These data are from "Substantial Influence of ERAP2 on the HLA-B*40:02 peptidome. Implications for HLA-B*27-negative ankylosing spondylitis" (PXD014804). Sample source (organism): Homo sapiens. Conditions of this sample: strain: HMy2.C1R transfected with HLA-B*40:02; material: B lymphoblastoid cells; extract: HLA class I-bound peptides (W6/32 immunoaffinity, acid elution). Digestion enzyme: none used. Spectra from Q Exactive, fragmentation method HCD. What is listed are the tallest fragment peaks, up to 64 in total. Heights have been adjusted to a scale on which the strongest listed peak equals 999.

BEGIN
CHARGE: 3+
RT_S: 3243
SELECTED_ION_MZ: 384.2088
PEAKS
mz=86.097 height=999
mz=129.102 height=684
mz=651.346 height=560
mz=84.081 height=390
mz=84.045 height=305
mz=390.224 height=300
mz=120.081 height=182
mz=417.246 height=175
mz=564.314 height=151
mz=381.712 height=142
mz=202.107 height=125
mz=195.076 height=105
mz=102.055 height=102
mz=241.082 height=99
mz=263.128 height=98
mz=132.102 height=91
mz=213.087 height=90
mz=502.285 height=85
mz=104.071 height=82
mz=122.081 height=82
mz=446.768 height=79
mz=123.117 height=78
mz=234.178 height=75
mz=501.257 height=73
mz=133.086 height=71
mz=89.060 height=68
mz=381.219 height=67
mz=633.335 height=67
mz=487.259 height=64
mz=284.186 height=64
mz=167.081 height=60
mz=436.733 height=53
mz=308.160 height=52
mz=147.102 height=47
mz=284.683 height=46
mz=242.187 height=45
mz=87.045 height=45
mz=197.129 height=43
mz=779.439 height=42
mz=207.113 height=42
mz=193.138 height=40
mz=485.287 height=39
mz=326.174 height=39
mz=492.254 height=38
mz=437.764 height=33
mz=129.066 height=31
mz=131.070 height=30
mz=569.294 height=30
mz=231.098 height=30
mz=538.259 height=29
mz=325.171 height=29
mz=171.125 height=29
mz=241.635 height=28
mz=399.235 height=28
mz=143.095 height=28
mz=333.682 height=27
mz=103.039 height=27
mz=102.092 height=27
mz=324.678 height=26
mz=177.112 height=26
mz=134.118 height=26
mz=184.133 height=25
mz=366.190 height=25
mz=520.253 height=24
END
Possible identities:
- EEIKSFREL: 0.99
Modified residues: none
Formula: C51H83N13O17
Precursor mass error: +1.4 ppm
Share of listed intensity explained: 63%
Cleavages seen: 6 of 8
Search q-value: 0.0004
Source protein: Leucine-rich repeat-containing protein 42 (LRRC42, Q9Y546)
Protein's organism: Homo sapiens
Precursor neutral mass: 1149.605 Da
Residues whose order the peaks leave open: R7-E8
Fragment annotation:
132.102 → y1
417.246 → y3
564.314 → y4
651.346 → y5
326.174 → y5²⁺
779.439 → y6
390.224 → y6²⁺
446.768 → y7²⁺
399.235 → y3-H2O
633.335 → y5-H2O
381.219 → y6-H2O²⁺
381.712 → y6-NH3²⁺
437.764 → y7-H2O²⁺
502.285 → y8-H2O²⁺
241.082 → b2-H2O
241.635 → b4-H2O²⁺
569.294 → b5-H2O
436.733 → b7-H2O²⁺
501.257 → b8-H2O²⁺
102.055 → a1
231.098 → a2
242.187 → int(IK)
520.253 → int(SFRE)
84.045 → Imm-E-H2O
84.081 → Imm-K-NH3
86.097 → Imm-L/I
120.081 → Imm-F